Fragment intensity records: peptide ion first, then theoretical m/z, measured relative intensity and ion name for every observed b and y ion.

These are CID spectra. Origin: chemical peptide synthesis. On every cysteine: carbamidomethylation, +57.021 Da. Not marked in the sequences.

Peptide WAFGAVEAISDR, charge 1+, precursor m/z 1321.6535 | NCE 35
```
mass_to_charge = 462.214, y = 2, assignment = b4
mass_to_charge = 490.262, y = 7, assignment = y4
mass_to_charge = 533.251, y = 10, assignment = b5
mass_to_charge = 561.299, y = 100, assignment = y5
mass_to_charge = 632.319, y = 18, assignment = b6
mass_to_charge = 690.342, y = 9, assignment = y6
mass_to_charge = 761.362, y = 15, assignment = b7
mass_to_charge = 789.410, y = 8, assignment = y7
mass_to_charge = 832.399, y = 34, assignment = b8
mass_to_charge = 860.447, y = 12, assignment = y8
mass_to_charge = 917.469, y = 28, assignment = y9
mass_to_charge = 945.483, y = 51, assignment = b9
mass_to_charge = 1032.515, y = 4, assignment = b10
mass_to_charge = 1064.537, y = 39, assignment = y10
mass_to_charge = 1135.574, y = 13, assignment = y11
mass_to_charge = 1147.542, y = 38, assignment = b11
```

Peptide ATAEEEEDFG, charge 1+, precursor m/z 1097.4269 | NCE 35
```
mass_to_charge = 502.214, y = 2, assignment = b5
mass_to_charge = 596.220, y = 2, assignment = y5
mass_to_charge = 631.257, y = 5, assignment = b6
mass_to_charge = 725.262, y = 2, assignment = y6
mass_to_charge = 760.300, y = 12, assignment = b7
mass_to_charge = 854.305, y = 2, assignment = y7
mass_to_charge = 875.326, y = 40, assignment = b8
mass_to_charge = 925.342, y = 11, assignment = y8
mass_to_charge = 1022.395, y = 100, assignment = b9
```

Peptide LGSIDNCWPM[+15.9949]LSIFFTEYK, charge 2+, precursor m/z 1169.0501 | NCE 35
```
mass_to_charge = 439.219, y = 1, assignment = y3
mass_to_charge = 486.256, y = 2, assignment = b5
mass_to_charge = 540.266, y = 6, assignment = y4
mass_to_charge = 600.299, y = 2, assignment = b6
mass_to_charge = 687.335, y = 10, assignment = y5
mass_to_charge = 760.329, y = 3, assignment = b7
mass_to_charge = 834.403, y = 26, assignment = y6
mass_to_charge = 869.404, y = 1, assignment = y13++
mass_to_charge = 926.426, y = 2, assignment = y14++
mass_to_charge = 946.409, y = 8, assignment = b8
mass_to_charge = 947.487, y = 11, assignment = y7
mass_to_charge = 983.939, y = 1, assignment = y15++
mass_to_charge = 1034.519, y = 19, assignment = y8
mass_to_charge = 1040.481, y = 2, assignment = y16++
mass_to_charge = 1083.997, y = 3, assignment = y17++
mass_to_charge = 1112.508, y = 2, assignment = y18++
mass_to_charge = 1147.603, y = 8, assignment = y9
mass_to_charge = 1190.497, y = 1, assignment = b10
mass_to_charge = 1294.639, y = 3, assignment = y10
mass_to_charge = 1303.581, y = 3, assignment = b11
mass_to_charge = 1390.613, y = 1, assignment = b12
mass_to_charge = 1391.692, y = 100, assignment = y11
mass_to_charge = 1503.697, y = 4, assignment = b13
mass_to_charge = 1577.771, y = 21, assignment = y12
mass_to_charge = 1650.766, y = 3, assignment = b14
mass_to_charge = 1737.802, y = 6, assignment = y13
mass_to_charge = 1797.834, y = 2, assignment = b15
mass_to_charge = 1851.844, y = 6, assignment = y14
mass_to_charge = 1966.871, y = 4, assignment = y15
```

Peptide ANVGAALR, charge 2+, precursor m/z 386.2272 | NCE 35
```
mass_to_charge = 175.119, y = 4, assignment = y1
mass_to_charge = 186.087, y = 40, assignment = b2
mass_to_charge = 285.156, y = 40, assignment = b3
mass_to_charge = 288.203, y = 6, assignment = y2
mass_to_charge = 293.687, y = 5, assignment = y6++
mass_to_charge = 342.177, y = 5, assignment = b4
mass_to_charge = 350.709, y = 6, assignment = y7++
mass_to_charge = 359.240, y = 24, assignment = y3
mass_to_charge = 413.214, y = 6, assignment = b5
mass_to_charge = 430.277, y = 17, assignment = y4
mass_to_charge = 484.251, y = 2, assignment = b6
mass_to_charge = 487.299, y = 100, assignment = y5
mass_to_charge = 586.367, y = 38, assignment = y6
mass_to_charge = 597.336, y = 2, assignment = b7
```

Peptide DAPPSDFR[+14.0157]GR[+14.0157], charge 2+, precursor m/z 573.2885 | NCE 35
```
mass_to_charge = 431.730, y = 2, assignment = y7++
mass_to_charge = 480.257, y = 19, assignment = y8++
mass_to_charge = 515.775, y = 100, assignment = y9++
mass_to_charge = 563.341, y = 7, assignment = y4
mass_to_charge = 862.453, y = 1, assignment = y7
```

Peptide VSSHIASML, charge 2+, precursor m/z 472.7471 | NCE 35
```
mass_to_charge = 187.108, y = 4, assignment = b2
mass_to_charge = 263.142, y = 20, assignment = y2
mass_to_charge = 341.680, y = 6, assignment = b7++
mass_to_charge = 350.174, y = 13, assignment = y3
mass_to_charge = 407.200, y = 39, assignment = b8++
mass_to_charge = 411.199, y = 5, assignment = b4
mass_to_charge = 421.212, y = 9, assignment = y4
mass_to_charge = 423.213, y = 2, assignment = y8++
mass_to_charge = 524.283, y = 14, assignment = b5
mass_to_charge = 534.296, y = 4, assignment = y5
mass_to_charge = 595.320, y = 33, assignment = b6
mass_to_charge = 682.352, y = 33, assignment = b7
mass_to_charge = 758.387, y = 13, assignment = y7
mass_to_charge = 813.392, y = 100, assignment = b8
mass_to_charge = 845.419, y = 7, assignment = y8
```

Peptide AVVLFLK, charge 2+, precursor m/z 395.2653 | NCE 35
```
mass_to_charge = 147.113, y = 2, assignment = y1
mass_to_charge = 171.113, y = 29, assignment = b2
mass_to_charge = 270.181, y = 6, assignment = b3
mass_to_charge = 310.213, y = 4, assignment = y5++
mass_to_charge = 383.265, y = 3, assignment = b4
mass_to_charge = 407.265, y = 6, assignment = y3
mass_to_charge = 520.349, y = 18, assignment = y4
mass_to_charge = 530.334, y = 1, assignment = b5
mass_to_charge = 619.418, y = 100, assignment = y5
mass_to_charge = 643.418, y = 2, assignment = b6
```

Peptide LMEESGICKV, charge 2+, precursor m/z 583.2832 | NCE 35
```
mass_to_charge = 245.132, y = 22, assignment = b2
mass_to_charge = 246.181, y = 10, assignment = y2
mass_to_charge = 288.662, y = 13, assignment = y5++
mass_to_charge = 332.178, y = 2, assignment = y6++
mass_to_charge = 374.174, y = 9, assignment = b3
mass_to_charge = 396.700, y = 2, assignment = y7++
mass_to_charge = 406.212, y = 28, assignment = y3
mass_to_charge = 461.221, y = 8, assignment = y8++
mass_to_charge = 503.217, y = 21, assignment = b4
mass_to_charge = 519.296, y = 13, assignment = y4
mass_to_charge = 524.744, y = 32, assignment = b9++
mass_to_charge = 526.741, y = 19, assignment = y9++
mass_to_charge = 576.317, y = 13, assignment = y5
mass_to_charge = 590.249, y = 3, assignment = b5
mass_to_charge = 647.271, y = 6, assignment = b6
mass_to_charge = 663.349, y = 31, assignment = y6
mass_to_charge = 760.355, y = 20, assignment = b7
mass_to_charge = 792.392, y = 23, assignment = y7
mass_to_charge = 920.385, y = 27, assignment = b8
mass_to_charge = 921.435, y = 100, assignment = y8
mass_to_charge = 1048.480, y = 8, assignment = b9
mass_to_charge = 1052.475, y = 6, assignment = y9
```

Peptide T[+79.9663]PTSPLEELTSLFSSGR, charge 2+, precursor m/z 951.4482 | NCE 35
```
mass_to_charge = 279.074, y = 3, assignment = b2
mass_to_charge = 319.172, y = 13, assignment = y3
mass_to_charge = 380.122, y = 9, assignment = b3
mass_to_charge = 406.204, y = 33, assignment = y4
mass_to_charge = 467.154, y = 11, assignment = b4
mass_to_charge = 484.264, y = 3, assignment = y9++
mass_to_charge = 548.785, y = 9, assignment = y10++
mass_to_charge = 553.273, y = 77, assignment = y5
mass_to_charge = 564.207, y = 10, assignment = b5
mass_to_charge = 613.307, y = 8, assignment = y11++
mass_to_charge = 666.357, y = 47, assignment = y6
mass_to_charge = 669.849, y = 6, assignment = y12++
mass_to_charge = 677.291, y = 18, assignment = b6
mass_to_charge = 718.375, y = 35, assignment = y13++
mass_to_charge = 753.389, y = 82, assignment = y7
mass_to_charge = 761.891, y = 43, assignment = y14++
mass_to_charge = 806.333, y = 19, assignment = b7
mass_to_charge = 812.415, y = 22, assignment = y15++
mass_to_charge = 854.437, y = 77, assignment = y8
mass_to_charge = 860.941, y = 28, assignment = y16++
mass_to_charge = 967.521, y = 33, assignment = y9
mass_to_charge = 1048.460, y = 3, assignment = b9
mass_to_charge = 1096.563, y = 43, assignment = y10
mass_to_charge = 1149.508, y = 6, assignment = b10
mass_to_charge = 1225.606, y = 53, assignment = y11
mass_to_charge = 1236.540, y = 5, assignment = b11
mass_to_charge = 1338.690, y = 4, assignment = y12
mass_to_charge = 1349.624, y = 6, assignment = b12
mass_to_charge = 1435.743, y = 100, assignment = y13
mass_to_charge = 1496.692, y = 7, assignment = b13
mass_to_charge = 1522.775, y = 40, assignment = y14
mass_to_charge = 1623.822, y = 2, assignment = y15
mass_to_charge = 1670.756, y = 2, assignment = b15
mass_to_charge = 1727.778, y = 3, assignment = b16
```

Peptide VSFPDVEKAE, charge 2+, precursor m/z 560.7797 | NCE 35
```
mass_to_charge = 187.108, y = 4, assignment = b2
mass_to_charge = 219.098, y = 3, assignment = y2
mass_to_charge = 334.176, y = 4, assignment = b3
mass_to_charge = 347.193, y = 5, assignment = y3
mass_to_charge = 394.195, y = 23, assignment = y7++
mass_to_charge = 431.229, y = 2, assignment = b4
mass_to_charge = 467.729, y = 100, assignment = y8++
mass_to_charge = 476.235, y = 8, assignment = y4
mass_to_charge = 487.253, y = 4, assignment = b9++
mass_to_charge = 511.245, y = 3, assignment = y9++
mass_to_charge = 546.256, y = 6, assignment = b5
mass_to_charge = 575.304, y = 4, assignment = y5
mass_to_charge = 645.324, y = 3, assignment = b6
mass_to_charge = 690.330, y = 6, assignment = y6
mass_to_charge = 774.367, y = 3, assignment = b7
mass_to_charge = 787.383, y = 96, assignment = y7
mass_to_charge = 902.462, y = 4, assignment = b8
mass_to_charge = 934.452, y = 14, assignment = y8
mass_to_charge = 973.499, y = 7, assignment = b9
mass_to_charge = 1021.484, y = 3, assignment = y9
```

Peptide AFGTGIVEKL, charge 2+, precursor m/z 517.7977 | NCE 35
```
mass_to_charge = 219.113, y = 14, assignment = b2
mass_to_charge = 260.197, y = 8, assignment = y2
mass_to_charge = 276.134, y = 2, assignment = b3
mass_to_charge = 377.182, y = 5, assignment = b4
mass_to_charge = 380.234, y = 2, assignment = y7++
mass_to_charge = 389.239, y = 8, assignment = y3
mass_to_charge = 408.745, y = 3, assignment = y8++
mass_to_charge = 434.203, y = 2, assignment = b5
mass_to_charge = 452.250, y = 100, assignment = b9++
mass_to_charge = 482.279, y = 7, assignment = y9++
mass_to_charge = 488.308, y = 18, assignment = y4
mass_to_charge = 547.287, y = 14, assignment = b6
mass_to_charge = 601.392, y = 2, assignment = y5
mass_to_charge = 646.356, y = 5, assignment = b7
mass_to_charge = 658.413, y = 10, assignment = y6
mass_to_charge = 759.461, y = 6, assignment = y7
mass_to_charge = 775.398, y = 12, assignment = b8
mass_to_charge = 816.483, y = 44, assignment = y8
mass_to_charge = 903.493, y = 31, assignment = b9
```

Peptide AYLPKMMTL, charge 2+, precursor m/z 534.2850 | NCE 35
```
mass_to_charge = 233.150, y = 4, assignment = y2
mass_to_charge = 235.108, y = 37, assignment = b2
mass_to_charge = 348.192, y = 37, assignment = b3
mass_to_charge = 360.693, y = 1, assignment = y6++
mass_to_charge = 417.235, y = 29, assignment = y7++
mass_to_charge = 445.245, y = 2, assignment = b4
mass_to_charge = 468.738, y = 11, assignment = b8++
mass_to_charge = 495.231, y = 1, assignment = y4
mass_to_charge = 498.766, y = 2, assignment = y8++
mass_to_charge = 623.326, y = 1, assignment = y5
mass_to_charge = 704.380, y = 1, assignment = b6
mass_to_charge = 720.378, y = 100, assignment = y6
mass_to_charge = 833.462, y = 26, assignment = y7
mass_to_charge = 835.420, y = 6, assignment = b7
mass_to_charge = 936.468, y = 9, assignment = b8
```